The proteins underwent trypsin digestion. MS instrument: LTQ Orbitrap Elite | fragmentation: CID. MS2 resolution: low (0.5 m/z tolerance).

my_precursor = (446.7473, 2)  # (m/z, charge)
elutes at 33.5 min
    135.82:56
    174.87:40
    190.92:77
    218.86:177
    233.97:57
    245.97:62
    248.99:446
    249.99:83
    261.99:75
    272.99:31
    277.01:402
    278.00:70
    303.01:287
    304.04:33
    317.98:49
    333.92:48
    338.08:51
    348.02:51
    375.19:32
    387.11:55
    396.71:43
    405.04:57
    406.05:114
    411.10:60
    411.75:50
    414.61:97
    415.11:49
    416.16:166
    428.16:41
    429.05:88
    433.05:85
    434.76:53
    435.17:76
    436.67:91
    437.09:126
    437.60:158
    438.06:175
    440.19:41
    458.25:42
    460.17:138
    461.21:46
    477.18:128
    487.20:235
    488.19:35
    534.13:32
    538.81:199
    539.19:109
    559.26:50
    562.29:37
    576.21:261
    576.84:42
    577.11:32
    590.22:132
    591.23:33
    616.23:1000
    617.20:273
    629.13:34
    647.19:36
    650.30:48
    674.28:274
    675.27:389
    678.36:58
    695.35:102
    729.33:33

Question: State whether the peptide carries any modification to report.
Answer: The answer is no.

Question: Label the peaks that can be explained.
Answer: 245.97 -> y2 +AR, 303.01 -> y3 +G, 416.16 -> y4 +I, 487.20 -> y5 +A, 616.23 -> y6 +E, 729.33 -> y7 +L, 277.01 -> b2 +YL, 406.05 -> b3 +E, 477.18 -> b4 +A, 590.22 -> b5 +I, 647.19 -> b6 +G, 248.99 -> a2, 437.60 -> p-H2O^2, 488.19 -> y5 M+1, 591.23 -> b5 M+1, 617.20 -> y6 M+1

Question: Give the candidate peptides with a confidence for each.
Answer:
- YLEAIGAR - high

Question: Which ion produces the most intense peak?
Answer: The ion at m/z 616.23 is y6, corresponding to the last 6 residues (EAIGAR), charge 1+.

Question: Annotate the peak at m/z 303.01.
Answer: The identity of the m/z 303.01 peak is y3: the last 3 residues (GAR), charge 1+.

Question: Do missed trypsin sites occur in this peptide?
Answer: None present.

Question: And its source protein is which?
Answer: Sugar ABC transporter substrate-binding protein (ELI19_25045, A0ABD7PJA0, Rhizobium leguminosarum), residues 154 to 161 (not unique: other genes encoding it, 18).